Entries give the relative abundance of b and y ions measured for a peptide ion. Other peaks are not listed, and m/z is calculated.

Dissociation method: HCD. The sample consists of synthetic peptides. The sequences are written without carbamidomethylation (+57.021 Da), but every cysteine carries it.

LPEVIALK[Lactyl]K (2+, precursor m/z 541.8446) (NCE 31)
147.113 [20%] y1
211.144 [20%] b2
322.721 [1%] y5^2+
340.187 [11%] b3
347.229 [14%] y2
436.776 [1%] y7^2+
439.255 [13%] b4
460.313 [11%] y3
485.303 [100%] y8^2+
531.350 [27%] y4
623.376 [6%] b6
644.434 [27%] y5
736.460 [1%] b7
743.503 [32%] y6
872.545 [24%] y7
969.598 [17%] y8

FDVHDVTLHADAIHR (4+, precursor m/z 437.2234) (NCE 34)
156.593 [5%] y2^2+
175.119 [70%] y1
213.135 [3%] y3^2+
248.653 [5%] y4^2+
250.119 [3%] b4^2+
263.103 [15%] b2
273.812 [5%] y7^3+
307.632 [4%] b5^2+
312.178 [37%] y2
341.685 [5%] y6^2+
410.215 [53%] y7^2+
425.262 [15%] y3
462.241 [28%] y12^3+
466.757 [7%] y8^2+
496.299 [53%] y4
499.230 [4%] b4
517.281 [14%] y9^2+
533.606 [4%] y14^3+
566.815 [11%] y10^2+
611.326 [62%] y5
614.257 [11%] b5
624.328 [17%] y11^2+
625.794 [6%] b11^2+
682.363 [100%] y6
692.858 [5%] y12^2+
713.325 [5%] b6
814.373 [3%] b7
819.422 [35%] y7
932.506 [8%] y8
1033.554 [8%] y9
1132.622 [3%] y10

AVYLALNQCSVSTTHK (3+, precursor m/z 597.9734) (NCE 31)
147.113 [63%] y1
171.113 [100%] b2
284.172 [43%] y2
287.153 [4%] y5^2+
334.176 [63%] b3
380.203 [11%] y7^2+
385.219 [30%] y3
447.260 [9%] b4
486.267 [20%] y4
524.248 [11%] y9^2+
573.299 [74%] y5
637.812 [23%] y11^2+
672.367 [20%] y6
673.330 [51%] y12^2+
729.872 [18%] y13^2+
745.424 [4%] b7
759.400 [62%] y7
811.404 [27%] y14^2+
919.430 [60%] y8
1047.489 [14%] y9
1161.532 [35%] y10
1274.616 [4%] y11
1345.653 [12%] y12
1458.737 [2%] y13

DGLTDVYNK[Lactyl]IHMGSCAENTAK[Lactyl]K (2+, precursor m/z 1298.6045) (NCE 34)
147.113 [36%] y1
286.140 [51%] b3
347.229 [100%] y2
418.266 [29%] y3
502.214 [47%] b5
519.314 [25%] y4
601.283 [44%] b6
633.357 [22%] y5
1078.505 [53%] b9
1191.589 [32%] b10
1328.648 [25%] b11

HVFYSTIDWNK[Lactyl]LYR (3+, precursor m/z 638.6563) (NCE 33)
175.119 [50%] y1
237.135 [54%] b2
338.182 [51%] y2
384.203 [27%] b3
451.266 [32%] y3
547.266 [24%] b4
651.382 [40%] y4
735.346 [26%] b6
765.425 [81%] y5
848.430 [6%] b7
951.505 [75%] y6
963.457 [26%] b8
1066.532 [100%] y7
1179.616 [11%] y8

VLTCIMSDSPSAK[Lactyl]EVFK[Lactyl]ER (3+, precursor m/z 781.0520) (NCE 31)
175.119 [100%] y1
213.160 [25%] b2
304.162 [19%] y2
314.207 [34%] b3
326.177 [6%] y4^2+
440.232 [6%] y6^2+
474.238 [12%] b4
504.278 [22%] y3
575.809 [7%] y8^2+
651.346 [63%] y4
711.367 [3%] y11^2+
750.414 [49%] y5
812.397 [6%] y13^2+
879.457 [48%] y6
934.459 [8%] y15^2+
1007.454 [1%] b9
1079.573 [31%] y7
1084.019 [2%] b18^2+
1150.610 [12%] y8
1237.642 [5%] y9
1262.576 [2%] b12
1334.695 [1%] y10
1462.692 [1%] b13

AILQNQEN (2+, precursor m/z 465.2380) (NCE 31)
133.061 [100%] y1
185.128 [60%] b2
262.103 [7%] y2
298.213 [15%] b3
390.162 [4%] y3
426.271 [6%] b4
504.205 [8%] y4
540.314 [10%] b5
632.263 [3%] y5
668.373 [8%] b6
745.348 [2%] y6
797.415 [13%] b7
858.432 [1%] y7

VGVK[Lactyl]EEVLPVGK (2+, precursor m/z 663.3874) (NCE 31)
147.113 [27%] y1
157.097 [31%] b2
204.134 [34%] y2
256.166 [5%] b3
303.203 [6%] y3
371.229 [7%] y7^2+
400.255 [100%] y4
407.221 [1%] b7^2+
456.282 [16%] b4
463.763 [1%] b8^2+
513.340 [16%] y5
535.808 [15%] y9^2+
585.324 [14%] b5
590.335 [9%] b11^2+
612.408 [9%] y6
613.853 [1%] y11^2+
714.367 [8%] b6
741.451 [22%] y7
813.435 [10%] b7
870.493 [38%] y8
926.519 [6%] b8
1070.609 [21%] y9
1179.662 [1%] b11
1226.699 [7%] y11

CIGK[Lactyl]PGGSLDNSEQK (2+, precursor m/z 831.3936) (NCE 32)
147.113 [5%] y1
275.171 [17%] y2
331.143 [52%] b3
404.214 [10%] y3
471.739 [5%] b9^2+
491.246 [1%] y4
531.260 [2%] b4
566.267 [17%] y11^2+
605.289 [13%] y5
628.312 [1%] b5
666.326 [2%] y12^2+
685.334 [5%] b6
720.316 [9%] y6
833.400 [6%] y7
920.432 [5%] y8
977.453 [4%] y9
1034.475 [9%] y10
1131.528 [100%] y11
1171.541 [6%] b11
1331.644 [2%] y12
1388.665 [7%] y13

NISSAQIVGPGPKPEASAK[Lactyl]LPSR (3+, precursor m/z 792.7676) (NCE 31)
175.119 [16%] y1
228.134 [49%] b2
262.151 [10%] y2
315.166 [10%] b3
359.204 [12%] y3
372.224 [1%] y6^2+
402.198 [1%] b4
451.259 [1%] y8^2+
472.288 [4%] y4
473.235 [1%] b5
564.306 [2%] y10^2+
601.294 [4%] b6
672.404 [1%] y5
705.391 [1%] y13^2+
714.378 [10%] b7
738.396 [1%] b15^2+
743.441 [3%] y6
753.917 [14%] y14^2+
773.915 [2%] b16^2+
782.428 [42%] y15^2+
830.473 [2%] y7
831.962 [37%] y16^2+
870.468 [1%] b9
888.504 [22%] y17^2+
901.510 [3%] y8
952.534 [20%] y18^2+
967.521 [1%] b10
988.052 [10%] y19^2+
1009.549 [1%] b20^2+
1030.553 [1%] y9
1031.568 [18%] y20^2+
1058.076 [2%] b21^2+
1075.084 [100%] y21^2+
1127.605 [15%] y10
1131.626 [1%] y22^2+
1352.753 [2%] y12
1409.775 [1%] y13
1506.828 [4%] y14
1563.849 [5%] y15
1662.917 [2%] y16

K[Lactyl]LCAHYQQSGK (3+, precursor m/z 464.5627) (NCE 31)
147.113 [100%] y1
204.134 [17%] y2
291.166 [17%] y3
314.207 [13%] b2
341.671 [6%] b5^2+
459.725 [18%] y8^2+
474.238 [4%] b3
547.283 [30%] y5
682.334 [9%] b5
710.347 [42%] y6
845.397 [11%] b6
847.406 [26%] y7
918.443 [10%] y8

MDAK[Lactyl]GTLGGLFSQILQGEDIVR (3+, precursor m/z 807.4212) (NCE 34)
175.119 [32%] y1
247.075 [9%] b2
274.187 [9%] y2
318.112 [5%] b3
387.271 [20%] y3
502.298 [16%] y4
508.758 [3%] b10^2+
518.228 [12%] b4
575.249 [3%] b5
631.341 [8%] y5
676.297 [4%] b6
688.362 [76%] y6
789.381 [7%] b7
816.421 [42%] y7
895.461 [3%] b17^2+
903.424 [16%] b9
929.505 [100%] y8
1016.508 [17%] b10
1017.496 [7%] b19^2+
1042.589 [38%] y9
1170.648 [10%] y10
1257.680 [42%] y11
1378.667 [4%] b13
1404.748 [6%] y12

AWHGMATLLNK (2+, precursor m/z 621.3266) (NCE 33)
147.113 [32%] y1
258.124 [7%] b2
261.156 [39%] y2
374.240 [18%] y3
395.183 [35%] b3
452.204 [11%] b4
487.324 [6%] y4
492.768 [100%] y9^2+
583.245 [7%] b5
585.808 [9%] y10^2+
588.372 [6%] y5
654.282 [8%] b6
659.409 [12%] y6
755.329 [12%] b7
790.449 [8%] y7
847.471 [55%] y8
868.413 [12%] b8
981.497 [9%] b9
984.530 [27%] y9
1095.540 [5%] b10

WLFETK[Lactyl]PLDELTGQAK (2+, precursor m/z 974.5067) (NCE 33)
147.113 [21%] y1
218.150 [8%] y2
300.171 [41%] b2
346.208 [4%] y3
403.230 [18%] y4
431.219 [2%] y8^2+
447.239 [8%] b3
504.278 [28%] y5
576.282 [4%] b4
617.362 [20%] y6
636.346 [5%] y11^2+
746.404 [14%] y7
861.431 [13%] y8
877.445 [30%] b6
974.498 [7%] b7
974.515 [7%] y9
1071.568 [100%] y10
1271.684 [10%] y11
1372.732 [9%] y12
1501.774 [4%] y13